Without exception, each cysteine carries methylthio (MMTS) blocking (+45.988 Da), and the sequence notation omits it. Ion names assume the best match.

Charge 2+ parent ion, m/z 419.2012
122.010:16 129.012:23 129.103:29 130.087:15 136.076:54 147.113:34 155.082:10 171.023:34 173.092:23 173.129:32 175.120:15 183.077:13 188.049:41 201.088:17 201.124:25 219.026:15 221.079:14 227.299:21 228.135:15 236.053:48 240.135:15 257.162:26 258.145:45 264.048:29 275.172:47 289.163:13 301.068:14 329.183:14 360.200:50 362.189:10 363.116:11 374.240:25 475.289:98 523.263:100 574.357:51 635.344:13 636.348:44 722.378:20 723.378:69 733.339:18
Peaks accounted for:
475.289 y4
574.357 y5
236.053 a2
275.172 y2
258.145 y2-NH3
147.113 y1
129.103 y1-H2O
264.048 b2
257.162 y2-H2O
374.240 y3
130.087 y1-NH3
329.183 int TVQ
363.116 b3
Sequence: NCVTVQK [near certain, 98%]
Mods: only the fixed ones | Elemental formula: C33H60N10O11S2 | Theoretical neutral mass: 836.3884 Da | Precursor mass error: -0.7 ppm | Explained intensity: 39% | Cleavages seen: 5 of 6 | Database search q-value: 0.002 | Precursor neutral mass: 836.388 Da | Residues the ladder does not order: N1-C2

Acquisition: Sample origin: Arabidopsis thaliana. Conditions of this sample: strain: Col-0; material: seedlings, 7-day-old; extract: streptavidin pull-down of biotinylated proteins, on-bead trypsin digest. Digest: trypsin. Acquisition: HCD on Orbitrap Exploris 480.